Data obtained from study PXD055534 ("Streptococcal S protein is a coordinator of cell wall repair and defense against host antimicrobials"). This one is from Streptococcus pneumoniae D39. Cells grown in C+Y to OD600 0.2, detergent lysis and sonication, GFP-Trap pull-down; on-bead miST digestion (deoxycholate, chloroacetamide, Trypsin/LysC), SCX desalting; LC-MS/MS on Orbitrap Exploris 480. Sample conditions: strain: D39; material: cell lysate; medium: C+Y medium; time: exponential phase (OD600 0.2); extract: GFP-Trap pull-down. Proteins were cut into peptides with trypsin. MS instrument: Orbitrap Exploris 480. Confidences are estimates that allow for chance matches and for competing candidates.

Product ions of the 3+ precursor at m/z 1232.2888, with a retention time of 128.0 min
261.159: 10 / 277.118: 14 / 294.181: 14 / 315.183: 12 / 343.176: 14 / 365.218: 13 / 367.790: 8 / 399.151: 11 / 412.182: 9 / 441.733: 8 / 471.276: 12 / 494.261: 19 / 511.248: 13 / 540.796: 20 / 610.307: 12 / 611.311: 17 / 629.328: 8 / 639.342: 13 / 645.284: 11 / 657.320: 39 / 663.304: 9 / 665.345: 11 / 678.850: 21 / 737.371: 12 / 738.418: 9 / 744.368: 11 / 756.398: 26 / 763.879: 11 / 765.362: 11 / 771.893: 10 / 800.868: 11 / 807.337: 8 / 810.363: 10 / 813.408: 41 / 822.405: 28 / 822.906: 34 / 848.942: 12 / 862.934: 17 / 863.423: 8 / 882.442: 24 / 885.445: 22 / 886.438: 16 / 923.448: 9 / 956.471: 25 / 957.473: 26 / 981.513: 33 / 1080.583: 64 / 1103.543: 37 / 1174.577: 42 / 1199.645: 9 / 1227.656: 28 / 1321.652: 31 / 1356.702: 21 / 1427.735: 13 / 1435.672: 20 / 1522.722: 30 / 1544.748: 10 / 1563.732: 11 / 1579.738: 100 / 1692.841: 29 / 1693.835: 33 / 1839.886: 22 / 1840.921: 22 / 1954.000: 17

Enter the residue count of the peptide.
33 residues long.

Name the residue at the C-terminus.
Lysine, written K.

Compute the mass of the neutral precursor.
3693.845 Da, i.e. (m/z − 1.00728) × 3.

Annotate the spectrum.
294.181: y2 +FK, 365.218: y3 +A, 494.261: y4 +E, 657.320: y5 +Y, 756.398: y6 +V, 885.445: y7 +E, 956.471: y8 +A, 1103.543: y9 +F, 1174.577: y10 +A, 1321.652: y11 +F, 1435.672: y12 +N, 1522.722: y13 +S, 1579.738: y14 +G, 1692.841: y15 +L, 1839.886: y16 +F, 343.176: b3 +VGW, 471.276: b4 +K, 882.442: b8, 441.733: b8 2+, 981.513: b9 +V, 1080.583: b10 +V, 540.796: b10 2+, 1227.656: b11 +F, 1356.702: b12 +E, 678.850: b12 2+, 1427.735: b13 +A, 771.893: b14 2+ +D, 822.405: b15 2+ +T, 813.408: b15-H2O 2+, 862.934: b16-H2O 2+, 863.423: b16-NH3 2+, 315.183: a3, 261.159: int(LF), 277.118: int(FE), 412.182: int(PANE), 511.248: int(PANEV), 822.906: b15 2+ 13C, 957.473: y8 13C, 1693.835: y15 13C

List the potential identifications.
* VGWKPANEVVFEADTVLFLGSNFAFAEVYEAFK, probability 99%

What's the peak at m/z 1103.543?
m/z 1103.543 is identified as y9, representing the last 9 residues (FAEVYEAFK), charge 1+.

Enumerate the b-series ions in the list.
b3, b4, b8, b9, b10, b11, b12, b13, b14 and b15.